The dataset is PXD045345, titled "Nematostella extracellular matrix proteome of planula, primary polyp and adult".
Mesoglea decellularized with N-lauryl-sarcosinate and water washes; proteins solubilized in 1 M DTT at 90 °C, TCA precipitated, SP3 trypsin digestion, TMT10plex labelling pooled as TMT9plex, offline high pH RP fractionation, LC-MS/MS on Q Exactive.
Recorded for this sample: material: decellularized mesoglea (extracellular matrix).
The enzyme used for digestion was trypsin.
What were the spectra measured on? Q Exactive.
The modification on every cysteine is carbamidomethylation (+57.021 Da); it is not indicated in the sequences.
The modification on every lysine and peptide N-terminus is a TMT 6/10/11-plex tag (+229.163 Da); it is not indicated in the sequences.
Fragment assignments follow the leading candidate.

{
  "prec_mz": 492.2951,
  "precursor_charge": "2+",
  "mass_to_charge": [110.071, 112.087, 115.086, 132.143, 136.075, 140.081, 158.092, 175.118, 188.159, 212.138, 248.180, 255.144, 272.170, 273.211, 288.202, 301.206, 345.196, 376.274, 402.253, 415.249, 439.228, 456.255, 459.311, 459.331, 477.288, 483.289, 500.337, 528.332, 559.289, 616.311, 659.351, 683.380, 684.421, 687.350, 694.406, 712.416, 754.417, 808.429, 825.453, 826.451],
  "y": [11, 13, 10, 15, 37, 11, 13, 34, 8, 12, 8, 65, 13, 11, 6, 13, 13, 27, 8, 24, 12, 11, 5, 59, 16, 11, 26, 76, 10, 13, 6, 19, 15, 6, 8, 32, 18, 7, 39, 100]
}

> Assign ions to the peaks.
y(1)+ +R	175.118
y(2)+ +P	272.170
y(4)+ +PS	456.255
y(7)+ +GGL	683.380
b(1)+ +A	301.206
b(3)+ +GG	415.249
b(4)+ +L	528.332
b(6)+ +PS	712.416
y(1)-NH3+	158.092
y(2)-NH3+	255.144
y(4)-NH3+	439.228
b(6)-H2O+	694.406
a(1)+	273.211
a(4)+	500.337
a(6)+	684.421
prec-H2O++	483.289
imm R-NH3	112.087

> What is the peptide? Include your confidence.
AGGLPSPR - 99%

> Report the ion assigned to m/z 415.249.
Ion: b(3)+. m/z: 415.249. Corresponds to the first 3 residues (AGG), charge 1+.